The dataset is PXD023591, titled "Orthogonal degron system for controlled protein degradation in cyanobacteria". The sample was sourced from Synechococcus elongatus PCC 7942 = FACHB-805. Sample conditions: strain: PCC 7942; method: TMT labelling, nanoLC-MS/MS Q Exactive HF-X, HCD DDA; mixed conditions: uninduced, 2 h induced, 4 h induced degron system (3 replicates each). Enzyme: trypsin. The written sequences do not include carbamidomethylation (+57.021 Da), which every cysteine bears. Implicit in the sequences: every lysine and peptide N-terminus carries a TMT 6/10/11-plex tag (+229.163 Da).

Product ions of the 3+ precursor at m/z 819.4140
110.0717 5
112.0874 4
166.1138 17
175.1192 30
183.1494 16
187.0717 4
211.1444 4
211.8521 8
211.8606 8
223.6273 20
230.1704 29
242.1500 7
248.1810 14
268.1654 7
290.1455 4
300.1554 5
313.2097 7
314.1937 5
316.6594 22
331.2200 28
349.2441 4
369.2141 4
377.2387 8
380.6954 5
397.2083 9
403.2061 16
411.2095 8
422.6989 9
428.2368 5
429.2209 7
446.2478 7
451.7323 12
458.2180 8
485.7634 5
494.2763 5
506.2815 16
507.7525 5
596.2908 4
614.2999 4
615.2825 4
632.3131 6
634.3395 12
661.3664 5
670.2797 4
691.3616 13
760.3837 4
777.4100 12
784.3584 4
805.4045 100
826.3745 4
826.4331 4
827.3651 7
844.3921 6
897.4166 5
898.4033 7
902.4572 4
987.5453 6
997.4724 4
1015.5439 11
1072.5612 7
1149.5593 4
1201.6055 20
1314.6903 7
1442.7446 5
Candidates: {"FEQGNPIGELQVAPDADDRR": 0.99}
Modifications: only the fixed ones
Elemental formula: C102[13C]4H167N30[15N]O36
Mass error: -3.8 ppm
Matched intensity: 82%
Bonds covered: 17 of 19
Measured neutral mass: 2455.220 Da
Annotated peaks: 112.0874 [imm R-NH3], 166.1138 [y2++], 175.1192 [y1], 183.1494 [internal-PI-CO], 187.0717 [internal-GE], 211.1444 [internal-PI], 223.6273 [y3++], 230.1704 [whole tag], 242.1500 [internal-LQ], 268.1654 [internal-PIG], 300.1554 [internal-IGE], 313.2097 [y2-H2O], 314.1937 [y2-NH3], 316.6594 [y5++], 331.2200 [y2], 349.2441 [a1], 377.2387 [b1], 397.2083 [internal-PIGE], 422.6989 [y7++], 428.2368 [y3-H2O], 429.2209 [y3-NH3], 446.2478 [y3], 458.2180 [y8++], 506.2815 [b2], 507.7525 [y9++], 614.2999 [y5-H2O], 615.2825 [y5-NH3], 632.3131 [y5], 634.3395 [b3], 670.2797 [internal-PDADDR], 691.3616 [b4], 777.4100 [a5], 805.4045 [b5], 826.3745 [y7-H2O], 827.3651 [y7-NH3], 844.3921 [y7], 897.4166 [y8-H2O], 898.4033 [y8-NH3], 902.4572 [b6], 987.5453 [a7], 997.4724 [y9-NH3], 1015.5439 [b7], 1072.5612 [b8], 1201.6055 [b9], 1314.6903 [b10], 1442.7446 [b11]